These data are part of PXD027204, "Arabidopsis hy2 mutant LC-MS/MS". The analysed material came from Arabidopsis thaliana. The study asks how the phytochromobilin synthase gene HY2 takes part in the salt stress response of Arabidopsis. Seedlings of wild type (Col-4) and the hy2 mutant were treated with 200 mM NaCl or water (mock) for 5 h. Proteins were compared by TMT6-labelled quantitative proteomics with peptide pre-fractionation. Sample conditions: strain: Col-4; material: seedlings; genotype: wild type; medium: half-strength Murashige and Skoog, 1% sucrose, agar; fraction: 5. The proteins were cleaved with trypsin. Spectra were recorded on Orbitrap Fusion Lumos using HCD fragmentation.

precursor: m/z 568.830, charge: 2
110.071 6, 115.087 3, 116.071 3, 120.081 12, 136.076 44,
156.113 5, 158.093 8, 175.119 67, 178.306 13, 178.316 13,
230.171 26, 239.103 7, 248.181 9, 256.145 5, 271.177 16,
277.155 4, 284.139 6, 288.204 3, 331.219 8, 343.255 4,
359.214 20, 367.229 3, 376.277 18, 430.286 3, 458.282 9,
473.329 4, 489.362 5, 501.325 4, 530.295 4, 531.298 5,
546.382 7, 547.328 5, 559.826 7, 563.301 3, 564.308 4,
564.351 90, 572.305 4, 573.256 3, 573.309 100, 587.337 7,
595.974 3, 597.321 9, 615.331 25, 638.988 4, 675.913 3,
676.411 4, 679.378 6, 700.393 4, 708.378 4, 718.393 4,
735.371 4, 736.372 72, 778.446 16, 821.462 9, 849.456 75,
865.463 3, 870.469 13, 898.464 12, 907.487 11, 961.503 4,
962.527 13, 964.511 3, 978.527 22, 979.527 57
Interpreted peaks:
mz,ion
175.119,y1 +R
288.204,y2 +L
564.351,y4 +YL
679.378,y5 +D
778.446,y6 +V
359.214,b1 +[TMT6plex]-E
458.282,b2 +V
573.309,b3 +D
736.372,b4 +Y
849.456,b5 +L
158.093,y1-NH3
271.177,y2-NH3
547.328,y4-NH3
331.219,a1
430.286,a2
708.378,a4
821.462,a5
559.826,parent-H2O 2+
277.155,YL internal
136.076,Imm-Y
230.171,cleaved tag
Candidate: [TMT6plex]-EVDYLLR, 0.50; or [TMT6plex]-EVDYLIR, 0.50
The sequence fits with Ile and with Leu.
Neutral mass: 1135.645 Da